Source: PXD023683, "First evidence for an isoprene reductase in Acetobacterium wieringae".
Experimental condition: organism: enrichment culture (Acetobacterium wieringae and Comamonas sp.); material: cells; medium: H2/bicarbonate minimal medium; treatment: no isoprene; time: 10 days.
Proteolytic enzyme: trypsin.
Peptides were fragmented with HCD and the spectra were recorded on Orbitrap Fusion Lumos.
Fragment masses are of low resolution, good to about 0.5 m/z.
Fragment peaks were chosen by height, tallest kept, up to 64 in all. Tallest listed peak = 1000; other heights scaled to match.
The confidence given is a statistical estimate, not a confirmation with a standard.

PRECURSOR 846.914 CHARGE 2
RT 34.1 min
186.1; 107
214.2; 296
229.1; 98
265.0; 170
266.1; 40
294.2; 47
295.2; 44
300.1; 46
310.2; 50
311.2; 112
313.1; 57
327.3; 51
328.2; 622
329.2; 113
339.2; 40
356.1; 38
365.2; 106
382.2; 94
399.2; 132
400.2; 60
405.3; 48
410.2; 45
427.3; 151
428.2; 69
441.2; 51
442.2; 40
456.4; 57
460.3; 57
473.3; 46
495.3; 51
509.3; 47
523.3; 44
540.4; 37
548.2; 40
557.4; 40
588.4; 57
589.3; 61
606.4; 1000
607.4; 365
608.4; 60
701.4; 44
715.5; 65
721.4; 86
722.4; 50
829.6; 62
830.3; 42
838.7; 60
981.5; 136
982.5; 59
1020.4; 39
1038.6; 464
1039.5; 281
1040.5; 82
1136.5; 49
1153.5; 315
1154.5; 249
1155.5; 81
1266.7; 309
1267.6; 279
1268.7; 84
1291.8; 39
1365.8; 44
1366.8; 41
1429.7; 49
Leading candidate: VNNVLDGPYDPSQFK
Match confidence: 99%
Mods: none
Intensity explained: 74%
Bond coverage: 10 of 14
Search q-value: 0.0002
Residues whose order the peaks leave open: V1-N2, P8-Y9, S12-Q13, F14-K15
Annotated peaks:
186.1; 107 a_2+
214.2; 296 b_2+
229.1; 98 unknown
265.0; 170 unknown
266.1; 40 unknown
294.2; 47 y_2+
295.2; 44 unknown
300.1; 46 a_3+
310.2; 50 b_3-H2O+
311.2; 112 b_3-NH3+
313.1; 57 unknown
327.3; 51 unknown
328.2; 622 b_3+
329.2; 113 unknown
339.2; 40 unknown
356.1; 38 unknown
365.2; 106 unknown
382.2; 94 unknown
399.2; 132 a_4+
400.2; 60 unknown
405.3; 48 y_3-NH3+
410.2; 45 b_4-NH3+
427.3; 151 b_4+
428.2; 69 unknown
441.2; 51 unknown
442.2; 40 unknown
456.4; 57 unknown
460.3; 57 unknown
473.3; 46 unknown
495.3; 51 unknown
509.3; 47 y_4+
523.3; 44 b_5-NH3+
540.4; 37 b_5+
548.2; 40 unknown
557.4; 40 unknown
588.4; 57 y_5-H2O+
589.3; 61 y_5-NH3+
606.4; 1000 y_5+
607.4; 365 y_5+ M+1
608.4; 60 unknown
701.4; 44 unknown
715.5; 65 unknown
721.4; 86 y_6+
722.4; 50 y_6+ M+1
829.6; 62 unknown
830.3; 42 unknown
838.7; 60 unknown
981.5; 136 y_8+
982.5; 59 y_8+ M+1
1020.4; 39 y_9-H2O+
1038.6; 464 y_9+
1039.5; 281 y_9+ M+1
1040.5; 82 unknown
1136.5; 49 y_10-NH3+
1153.5; 315 y_10+
1154.5; 249 y_10+ M+1
1155.5; 81 unknown
1266.7; 309 y_11+
1267.6; 279 y_11+ M+1
1268.7; 84 unknown
1291.8; 39 unknown
1365.8; 44 y_12+
1366.8; 41 y_12+ M+1
1429.7; 49 unknown